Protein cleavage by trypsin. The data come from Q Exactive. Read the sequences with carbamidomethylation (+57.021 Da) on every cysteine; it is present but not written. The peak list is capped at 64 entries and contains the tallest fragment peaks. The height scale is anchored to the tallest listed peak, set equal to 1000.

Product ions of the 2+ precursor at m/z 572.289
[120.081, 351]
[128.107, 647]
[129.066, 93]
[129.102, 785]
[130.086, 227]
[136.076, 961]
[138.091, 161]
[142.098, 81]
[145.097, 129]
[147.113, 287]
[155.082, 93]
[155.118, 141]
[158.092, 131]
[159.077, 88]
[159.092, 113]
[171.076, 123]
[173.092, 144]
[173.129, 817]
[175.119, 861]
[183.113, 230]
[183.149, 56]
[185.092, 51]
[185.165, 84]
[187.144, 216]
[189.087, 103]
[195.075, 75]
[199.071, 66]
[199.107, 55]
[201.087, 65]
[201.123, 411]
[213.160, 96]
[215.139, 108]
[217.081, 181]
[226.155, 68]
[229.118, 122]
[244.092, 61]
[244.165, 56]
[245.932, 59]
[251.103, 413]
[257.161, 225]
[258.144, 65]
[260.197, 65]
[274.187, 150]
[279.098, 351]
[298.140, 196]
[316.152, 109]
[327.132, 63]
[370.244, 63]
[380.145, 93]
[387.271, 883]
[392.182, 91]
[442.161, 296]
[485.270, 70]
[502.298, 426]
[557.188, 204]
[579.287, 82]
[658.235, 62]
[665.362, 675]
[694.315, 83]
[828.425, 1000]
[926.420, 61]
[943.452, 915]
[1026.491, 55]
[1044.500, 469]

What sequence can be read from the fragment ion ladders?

From precursor m/z 572.289 and charge 2+, the neutral mass comes to 1142.563 Da.

y ladder from the C-terminus, baseline water + proton = 19.018:
y1 175.119: +156.101 = R
y2 274.187: +99.068 = V
y3 387.271: +113.084 = L/I
y4 502.298: +115.027 = D
y5 665.362: +163.064 = Y
y6 828.425: +163.063 = Y
y7 943.452: +115.027 = D
y8 1044.500: +101.048 = T
What remains between the final y ion and the whole peptide (MH+)? 99.07 = V

b ladder from the N-terminus, baseline proton = 1.007:
b2 201.123: +200.116 = possibly L/I + S, or T + V
b3 316.152: +115.029 = D

Sequence matched: VTDYYDIVR (theoretical mass 1142.561 Da). The masses do not tell L from I, so that choice is not read from the ladders.

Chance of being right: 0.99
Fragment matches:
828.43 → y6
136.08 → immonium Y
943.45 → y7
387.27 → y3
175.12 → y1
173.13 → a2
665.36 → y5
1044.50 → y8
502.30 → y4
251.10 → internal DY-CO
201.12 → b2
279.10 → internal DY
442.16 → internal DYY
183.11 → b2-H2O
257.16 → y2-NH3
557.19 → internal DYYD
298.14 → b3-H2O
217.08 → internal TD
274.19 → y2
158.09 → y1-NH3
229.12 → internal DI
316.15 → b3
189.09 → internal TD-CO
213.16 → internal IV
380.15 → internal TDY
392.18 → internal YDI
185.17 → internal IV-CO
485.27 → y4-NH3
199.07 → internal TD-H2O
370.24 → y3-NH3
327.13 → internal YY
926.42 → y7-NH3
1026.49 → y8-H2O